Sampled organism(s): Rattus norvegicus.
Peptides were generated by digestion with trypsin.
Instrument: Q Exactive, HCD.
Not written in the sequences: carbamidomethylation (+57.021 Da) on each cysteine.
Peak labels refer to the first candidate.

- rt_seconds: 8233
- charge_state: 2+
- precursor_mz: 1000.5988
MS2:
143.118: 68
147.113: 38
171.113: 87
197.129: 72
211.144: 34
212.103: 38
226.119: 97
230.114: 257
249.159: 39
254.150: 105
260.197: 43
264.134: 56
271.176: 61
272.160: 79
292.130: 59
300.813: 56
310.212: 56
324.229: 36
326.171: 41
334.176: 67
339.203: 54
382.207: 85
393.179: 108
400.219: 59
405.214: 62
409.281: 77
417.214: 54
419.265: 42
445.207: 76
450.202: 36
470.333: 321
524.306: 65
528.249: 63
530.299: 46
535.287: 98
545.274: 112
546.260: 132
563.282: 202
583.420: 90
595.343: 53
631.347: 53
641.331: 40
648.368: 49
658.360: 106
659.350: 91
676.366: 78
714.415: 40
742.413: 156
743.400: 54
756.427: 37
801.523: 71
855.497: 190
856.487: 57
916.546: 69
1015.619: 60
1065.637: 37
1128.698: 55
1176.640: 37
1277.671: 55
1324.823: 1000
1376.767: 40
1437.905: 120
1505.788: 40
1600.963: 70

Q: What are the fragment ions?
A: 147.113 y1 +K, 260.197 y2 +L, 470.333 y4 +PL, 583.420 y5 +L, 801.523 y7 +AF, 916.546 y8 +D, 1015.619 y9 +V, 1128.698 y10 +L, 1324.823 y12 +PV, 1437.905 y13 +I, 1600.963 y14 +Y, 171.113 b2 +GL, 272.160 b3 +T, 400.219 b4 +Q, 563.282 b5 +Y, 676.366 b6 +I, 254.150 b3-H2O, 382.207 b4-H2O, 545.274 b5-H2O, 546.260 b5-NH3, 658.360 b6-H2O, 143.118 a2, 535.287 a5, 648.368 a6, 197.129 internal PV, 211.144 internal IP, 212.103 internal TQ-H2O, 230.114 internal TQ, 264.134 internal QY-CO, 292.130 internal QY, 310.212 internal IPV, 324.229 internal LPL, 393.179 internal TQY, 405.214 internal QYI, 409.281 internal PVLV, 524.306 internal PVLVD, 595.343 internal PVLVDA

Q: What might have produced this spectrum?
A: GLTQYIPVLVDAFLPLLK - 99%

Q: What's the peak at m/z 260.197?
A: The signal at m/z 260.197 is annotated y2: the last 2 residues (LK), charge 1+.

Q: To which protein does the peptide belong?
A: Stalled ribosome sensor GCN1 (Gcn1, F1LRI5), residues 872 to 889 (shared; other genes: 1).

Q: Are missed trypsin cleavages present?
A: No missed cleavages.